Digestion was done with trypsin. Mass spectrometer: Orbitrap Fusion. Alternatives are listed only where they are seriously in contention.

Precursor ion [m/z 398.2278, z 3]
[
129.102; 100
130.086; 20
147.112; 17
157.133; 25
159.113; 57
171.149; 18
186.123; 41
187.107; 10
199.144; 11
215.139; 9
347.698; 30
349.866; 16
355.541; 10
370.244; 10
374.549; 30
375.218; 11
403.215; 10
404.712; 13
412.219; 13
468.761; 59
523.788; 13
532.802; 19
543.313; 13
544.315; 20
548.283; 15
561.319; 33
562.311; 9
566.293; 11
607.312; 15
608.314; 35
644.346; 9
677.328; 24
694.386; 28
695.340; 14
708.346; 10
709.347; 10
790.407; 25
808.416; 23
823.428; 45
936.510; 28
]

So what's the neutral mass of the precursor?
The calculation (m/z − 1.00728) × 3 returns 1191.662 Da.

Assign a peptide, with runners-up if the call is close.
AGKIEYRLDK
P(correct): 99%
Could also be: none close

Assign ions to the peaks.
129.102 → y1-H2O
468.761 → y7(2+)
823.428 → y6
561.319 → y9(2+)
374.549 → y9(3+)
347.698 → y5(2+)
694.386 → y5
936.510 → y7
130.086 → y1-NH3
532.802 → y8(2+)
147.112 → y1
548.283 → internal-YRLD
412.219 → y6(2+)
523.788 → b9(2+)
375.218 → y3
370.244 → b4
355.541 → y8(3+)
403.215 → y6-H2O(2+)
644.346 → b6-H2O